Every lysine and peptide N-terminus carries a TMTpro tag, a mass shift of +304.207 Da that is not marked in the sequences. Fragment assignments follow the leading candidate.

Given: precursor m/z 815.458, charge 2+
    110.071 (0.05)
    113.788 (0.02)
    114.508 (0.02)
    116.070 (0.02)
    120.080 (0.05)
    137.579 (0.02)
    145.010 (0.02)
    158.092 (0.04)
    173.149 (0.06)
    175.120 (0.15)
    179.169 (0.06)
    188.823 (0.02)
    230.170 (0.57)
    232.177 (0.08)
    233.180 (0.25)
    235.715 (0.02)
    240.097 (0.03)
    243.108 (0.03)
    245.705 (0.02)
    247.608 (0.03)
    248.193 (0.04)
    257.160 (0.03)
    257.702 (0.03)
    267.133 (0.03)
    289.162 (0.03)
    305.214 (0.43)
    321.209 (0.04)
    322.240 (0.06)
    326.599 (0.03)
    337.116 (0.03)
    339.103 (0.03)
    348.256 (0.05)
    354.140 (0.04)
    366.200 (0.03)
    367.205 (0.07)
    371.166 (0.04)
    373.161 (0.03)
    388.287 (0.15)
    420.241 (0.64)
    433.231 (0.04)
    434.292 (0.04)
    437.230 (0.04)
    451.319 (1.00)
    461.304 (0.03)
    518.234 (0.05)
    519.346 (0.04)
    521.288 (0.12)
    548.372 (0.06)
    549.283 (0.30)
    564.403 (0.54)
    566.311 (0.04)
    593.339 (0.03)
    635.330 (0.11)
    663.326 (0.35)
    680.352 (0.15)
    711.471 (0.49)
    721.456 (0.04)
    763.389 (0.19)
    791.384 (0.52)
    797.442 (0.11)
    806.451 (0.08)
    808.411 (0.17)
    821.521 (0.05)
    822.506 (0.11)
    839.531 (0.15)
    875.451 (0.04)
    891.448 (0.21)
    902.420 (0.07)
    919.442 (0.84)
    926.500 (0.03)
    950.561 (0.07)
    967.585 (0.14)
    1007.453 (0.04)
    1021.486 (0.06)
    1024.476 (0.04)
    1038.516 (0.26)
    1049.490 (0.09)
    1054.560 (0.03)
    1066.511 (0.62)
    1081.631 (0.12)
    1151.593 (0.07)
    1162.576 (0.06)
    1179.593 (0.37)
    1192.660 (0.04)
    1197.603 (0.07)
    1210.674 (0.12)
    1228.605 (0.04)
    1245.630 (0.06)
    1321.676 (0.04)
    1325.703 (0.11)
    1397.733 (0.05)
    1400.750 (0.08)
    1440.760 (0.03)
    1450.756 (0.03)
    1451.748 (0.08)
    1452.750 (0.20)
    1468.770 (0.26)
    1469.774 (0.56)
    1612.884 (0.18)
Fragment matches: 451.319 y1 +K | 564.403 y2 +L | 711.471 y3 +F | 839.531 y4 +Q | 967.585 y5 +Q | 1081.631 y6 +N | 1210.674 y7 +E | 420.241 b1 +D | 549.283 b2 +E | 663.326 b3 +N | 791.384 b4 +Q | 919.442 b5 +Q | 1066.511 b6 +F | 1179.593 b7 +L | 434.292 y1-NH3 | 821.521 y4-H2O | 822.506 y4-NH3 | 950.561 y5-NH3 | 1192.660 y7-H2O | 902.420 b5-NH3 | 1049.490 b6-NH3 | 1162.576 b7-NH3 | 521.288 a2 | 635.330 a3 | 763.389 a4 | 891.448 a5 | 1038.516 a6 | 1151.593 a7 | 806.451 precursor-H2O²⁺ | 243.108 internal NQ | 371.166 internal NQQ | 518.234 internal NQQF | 120.080 immonium F | 305.214 tag ion
Suggested sequence: DENQQFLK (confidence 99%)
Modifications: only the fixed ones
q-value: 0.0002
Neutral mass: 1628.901 Da
Order not fixed by the main ion series: none

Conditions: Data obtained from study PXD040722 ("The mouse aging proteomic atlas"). Sample: Mus musculus. Conditions of this sample: strain: C57BL/6J; genotype: wild type; mixed in run: ages 6, 15, 24 and 30 months. Protein digestion was performed with trypsin. Recorded on Orbitrap Fusion Lumos.